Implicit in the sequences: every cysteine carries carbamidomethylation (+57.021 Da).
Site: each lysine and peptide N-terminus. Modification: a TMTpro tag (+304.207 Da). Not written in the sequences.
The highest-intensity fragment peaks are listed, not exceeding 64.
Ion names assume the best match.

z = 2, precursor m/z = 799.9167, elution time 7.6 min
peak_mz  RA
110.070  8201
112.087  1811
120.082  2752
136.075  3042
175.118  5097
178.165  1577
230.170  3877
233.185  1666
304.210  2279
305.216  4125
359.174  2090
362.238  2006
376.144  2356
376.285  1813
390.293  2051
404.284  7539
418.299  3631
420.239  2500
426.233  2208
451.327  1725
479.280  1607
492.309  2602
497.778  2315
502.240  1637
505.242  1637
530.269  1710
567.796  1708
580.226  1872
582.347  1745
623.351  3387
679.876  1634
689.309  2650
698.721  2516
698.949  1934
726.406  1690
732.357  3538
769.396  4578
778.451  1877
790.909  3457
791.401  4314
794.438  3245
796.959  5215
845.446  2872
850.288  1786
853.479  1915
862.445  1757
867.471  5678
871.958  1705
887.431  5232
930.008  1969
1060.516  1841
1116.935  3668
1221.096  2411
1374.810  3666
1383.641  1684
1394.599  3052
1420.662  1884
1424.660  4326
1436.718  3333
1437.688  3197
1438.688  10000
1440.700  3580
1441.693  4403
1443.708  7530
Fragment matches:
ion	m/z
immonium R-NH3	112.09
immonium F	120.08
y(1)+	175.12
intact tag	305.22
b(1)+	362.24
y(5)+	505.24
b(3)+	623.35
y(7)+	732.36
prec-H2O++	790.91
prec-NH3++	791.40
y(8)+	845.45
b(5)+	867.47
Best hit: GFNMLINGGSER
Confidence in the match: 99%
Not ruled out: none found
Mods: only the fixed ones; Monoisotopic mass: 1597.8207 Da; Intensity explained: 21%; Backbone bonds with an ion: 6 of 11; Species: Homo sapiens; Cleavage: one end was not made by the enzyme; Order not fixed by the main ion series: F2-N3, I6-N7, G8-E11

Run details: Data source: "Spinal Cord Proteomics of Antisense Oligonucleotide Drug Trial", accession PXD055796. Sample: Homo sapiens. Proteins were cut into peptides with trypsin. Note that the data were acquired on Orbitrap Astral with HCD fragmentation.